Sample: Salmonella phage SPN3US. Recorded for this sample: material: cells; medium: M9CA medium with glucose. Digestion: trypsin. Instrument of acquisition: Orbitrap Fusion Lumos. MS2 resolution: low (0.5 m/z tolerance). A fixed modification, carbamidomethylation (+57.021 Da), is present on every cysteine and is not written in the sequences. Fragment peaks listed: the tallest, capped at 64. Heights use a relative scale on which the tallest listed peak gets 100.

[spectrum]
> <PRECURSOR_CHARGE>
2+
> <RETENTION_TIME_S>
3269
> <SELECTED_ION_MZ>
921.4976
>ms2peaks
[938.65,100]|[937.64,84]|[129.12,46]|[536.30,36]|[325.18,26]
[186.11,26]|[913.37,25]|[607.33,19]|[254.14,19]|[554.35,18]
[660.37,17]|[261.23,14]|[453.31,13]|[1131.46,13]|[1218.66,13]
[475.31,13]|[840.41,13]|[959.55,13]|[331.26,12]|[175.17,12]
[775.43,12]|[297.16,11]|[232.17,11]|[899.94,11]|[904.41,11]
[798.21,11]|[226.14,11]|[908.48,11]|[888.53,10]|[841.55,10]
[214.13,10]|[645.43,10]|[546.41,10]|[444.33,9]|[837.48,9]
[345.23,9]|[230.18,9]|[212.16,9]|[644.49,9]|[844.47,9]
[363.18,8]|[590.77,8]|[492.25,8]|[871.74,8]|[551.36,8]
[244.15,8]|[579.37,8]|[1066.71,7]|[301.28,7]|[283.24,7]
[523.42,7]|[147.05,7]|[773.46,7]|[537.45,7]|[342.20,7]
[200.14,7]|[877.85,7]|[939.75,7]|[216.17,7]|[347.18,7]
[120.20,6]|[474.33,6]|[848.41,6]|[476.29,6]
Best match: FTNENGNKPPVSLIVGR
Posterior probability: 99%
PTMs: none
Formula: C81H132N24O25
Share of listed intensity explained: 24%
Cleavages seen: 8 of 16
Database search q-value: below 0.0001
Observed mass: 1840.981 Da
Order not shown by the fragments: F1-N3, N5-K8, P9-V11, S12-L13
Assigned peaks: 175.17 y1+ +R, 232.17 y2+ +G, 331.26 y3+ +V, 444.33 y4+ +I, 644.49 y6+ +SL, 937.64 y9+ +PPV, 363.18 b3+ +FTN, 492.25 b4+ +E, 453.31 b8++, 214.13 y2-H2O+, 345.23 b3-H2O+, 474.33 b4-H2O+, 475.31 b4-NH3+, 645.43 b6-H2O+